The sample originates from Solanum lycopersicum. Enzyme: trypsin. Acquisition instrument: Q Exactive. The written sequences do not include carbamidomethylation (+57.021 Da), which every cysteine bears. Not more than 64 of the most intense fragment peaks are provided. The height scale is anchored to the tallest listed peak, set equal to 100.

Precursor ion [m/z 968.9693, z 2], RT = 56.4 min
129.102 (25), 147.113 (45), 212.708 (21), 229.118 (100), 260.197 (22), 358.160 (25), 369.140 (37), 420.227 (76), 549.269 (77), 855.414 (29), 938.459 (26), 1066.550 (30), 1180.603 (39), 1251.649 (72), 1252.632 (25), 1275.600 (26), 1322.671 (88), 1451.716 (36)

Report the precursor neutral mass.
1935.924 Da = 2 × (m/z − 1.00728).

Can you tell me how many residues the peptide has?
Its length is 16 residues.

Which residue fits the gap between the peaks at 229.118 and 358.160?
The step is 129.042; glutamate (E) has residue mass 129.043 and matches it.

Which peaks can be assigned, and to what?
147.113 y1 +K; 260.197 y2 +L; 420.227 y3 +C; 549.269 y4 +E; 938.459 y7 +EFI; 1066.550 y8 +K; 1180.603 y9 +N; 1251.649 y10 +A; 1322.671 y11 +A; 1451.716 y12 +E; 229.118 b2 +VE; 358.160 b3 +E; 129.102 y1-H2O

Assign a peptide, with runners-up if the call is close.
VEEQEAANKEFIECLK, secure, 99%

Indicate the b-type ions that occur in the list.
b2 and b3.

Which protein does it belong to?
glutathione transferase (A0A3Q7HGQ5), residues 521 to 536.

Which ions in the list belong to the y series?
y1, y2, y3, y4, y7, y8, y9, y10, y11 and y12.